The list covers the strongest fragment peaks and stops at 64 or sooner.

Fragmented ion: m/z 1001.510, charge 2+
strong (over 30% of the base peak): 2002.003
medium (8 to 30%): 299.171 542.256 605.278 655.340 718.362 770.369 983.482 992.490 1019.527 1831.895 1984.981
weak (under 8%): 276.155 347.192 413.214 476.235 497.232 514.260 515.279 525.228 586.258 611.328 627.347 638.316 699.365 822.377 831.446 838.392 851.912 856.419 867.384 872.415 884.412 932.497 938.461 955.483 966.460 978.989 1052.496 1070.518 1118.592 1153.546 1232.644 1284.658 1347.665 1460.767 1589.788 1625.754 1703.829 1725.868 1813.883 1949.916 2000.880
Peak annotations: y2 at 276.155, y3 at 347.192, y4 at 476.235, y5 at 605.278, y6 at 718.362, y7 at 831.446, y8 at 932.497, y9 at 1019.527, y10 at 1118.592, y11 at 1232.644, y12 at 1347.665, y14 at 1589.788, y15 at 1703.829, y16 at 1831.895, b2 at 299.171, b3 at 413.214, b4 at 542.256, b5 at 655.340, b6 at 770.369, b7 at 884.412, b8 at 983.482, b9 at 1070.518, y16-H2O at 1813.883, b4-NH3 at 525.228, b5-NH3 at 638.316, b7-NH3 at 867.384, b8-NH3 at 966.460, b9-H2O at 1052.496, b10-H2O at 1153.546, a4 at 514.260, a5 at 627.347, a7 at 856.419, a8 at 955.483, p-H2O++ at 992.490, p at 2002.003
Best hit: [Carbamidomethyl]-LQNELDNVSTLLEEAEK - 80%
Observed mass: 2001.005 Da

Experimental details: The analysed material came from Mus musculus. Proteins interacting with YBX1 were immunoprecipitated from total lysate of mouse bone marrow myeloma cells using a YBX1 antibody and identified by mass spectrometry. Sample details: material: bone marrow myeloma cells; treatment: immunoprecipitation with anti-YBX1 antibody; extract: YBX1 immunoprecipitate, in-gel trypsin digest. Digestion of the proteins employed trypsin. Setup: Q Exactive HF, CID.